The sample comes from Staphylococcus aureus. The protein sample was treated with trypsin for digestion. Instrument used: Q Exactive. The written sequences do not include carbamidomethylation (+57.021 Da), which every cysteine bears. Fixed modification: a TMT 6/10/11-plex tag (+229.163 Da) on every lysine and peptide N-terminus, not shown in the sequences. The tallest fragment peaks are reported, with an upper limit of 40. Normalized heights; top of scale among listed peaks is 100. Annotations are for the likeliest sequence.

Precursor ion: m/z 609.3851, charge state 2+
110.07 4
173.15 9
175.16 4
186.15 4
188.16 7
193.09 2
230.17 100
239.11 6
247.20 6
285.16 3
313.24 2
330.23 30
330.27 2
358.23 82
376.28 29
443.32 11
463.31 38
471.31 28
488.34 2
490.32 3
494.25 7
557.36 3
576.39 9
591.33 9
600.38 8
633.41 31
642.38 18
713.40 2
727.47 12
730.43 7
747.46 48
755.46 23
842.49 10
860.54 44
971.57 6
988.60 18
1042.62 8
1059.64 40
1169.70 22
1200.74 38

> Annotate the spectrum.
y1 +K (376.28) | y2 +S (463.31) | y3 +L (576.39) | y4 +G (633.41) | y5 +N (747.46) | y6 +I (860.54) | b1 +Q (358.23) | b2 +I (471.31) | b4 +NG (642.38) | b5 +L (755.46) | b6 +S (842.49) | y5-17 (730.43) | a1 (330.23) | a2 (443.32) | a3 (557.36) | a5 (727.47) | precursor-18^2 (600.38) | ING internal (285.16) | cleaved tag (230.17)

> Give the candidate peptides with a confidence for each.
QINGLSK, high

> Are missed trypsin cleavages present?
None present.

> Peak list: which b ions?
b1, b2, b4, b5 and b6.

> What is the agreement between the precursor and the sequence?
Since the calculated m/z is 609.3845, the error works out to +0.9 ppm.